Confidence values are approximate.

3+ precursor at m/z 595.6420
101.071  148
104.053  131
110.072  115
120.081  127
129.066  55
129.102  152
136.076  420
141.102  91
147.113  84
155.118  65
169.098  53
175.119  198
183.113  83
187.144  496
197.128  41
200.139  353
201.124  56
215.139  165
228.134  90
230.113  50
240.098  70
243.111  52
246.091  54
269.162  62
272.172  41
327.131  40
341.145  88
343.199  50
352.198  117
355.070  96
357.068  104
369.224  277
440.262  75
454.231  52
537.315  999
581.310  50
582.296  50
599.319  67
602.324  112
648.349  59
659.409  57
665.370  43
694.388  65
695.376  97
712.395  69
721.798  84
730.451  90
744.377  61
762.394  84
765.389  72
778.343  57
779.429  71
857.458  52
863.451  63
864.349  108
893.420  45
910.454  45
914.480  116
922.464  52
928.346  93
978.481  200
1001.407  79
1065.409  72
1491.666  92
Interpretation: QQTLQLYMNQPAPPR
Confidence: 99%
Chemical formula: C78H125N23O23S | Calculated monoisotopic mass: 1783.9039 Da | Explained intensity: 62% | Bond coverage: 10 of 14 | Observed mass: 1783.904 Da | Residues whose order the peaks leave open: Q1-Q5
Matched peaks: 175.119 = y1 +R; 272.172 = y2 +P; 369.224 = y3 +P; 440.262 = y4 +A; 537.315 = y5 +P; 269.162 = y5^2; 665.370 = y6 +Q; 779.429 = y7 +N; 910.454 = y8 +M; 599.319 = b5; 712.395 = b6 +L; 352.198 = y3-17; 648.349 = y6-17; 762.394 = y7-17; 893.420 = y8-17; 240.098 = b2-17; 341.145 = b3-17; 454.231 = b4-17; 581.310 = b5-18; 582.296 = b5-17; 694.388 = b6-18; 695.376 = b6-17; 857.458 = b7-18; 101.071 = a1; 141.102 = PA-28 internal; 169.098 = PA internal; 187.144 = TL-28 internal; 197.128 = TL-18 internal; 215.139 = TL internal; 230.113 = QT internal; 243.111 = NQ internal; 246.091 = MN internal; 343.199 = QTL internal; 104.053 = immonium M; 136.076 = immonium Y

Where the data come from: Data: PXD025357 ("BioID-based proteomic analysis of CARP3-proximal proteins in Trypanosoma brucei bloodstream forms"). Species: Trypanosoma brucei. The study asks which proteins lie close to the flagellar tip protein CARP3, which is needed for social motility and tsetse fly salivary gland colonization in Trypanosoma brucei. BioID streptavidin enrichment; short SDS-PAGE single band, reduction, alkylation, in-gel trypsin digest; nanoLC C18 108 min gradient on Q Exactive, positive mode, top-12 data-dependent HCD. Conditions of this sample: material: cells; time: bloodstream form. Enzyme: trypsin. The data come from Q Exactive. These are deconvoluted peaks, so an ion of higher charge, the precursor included, can appear at its 1+ m/z.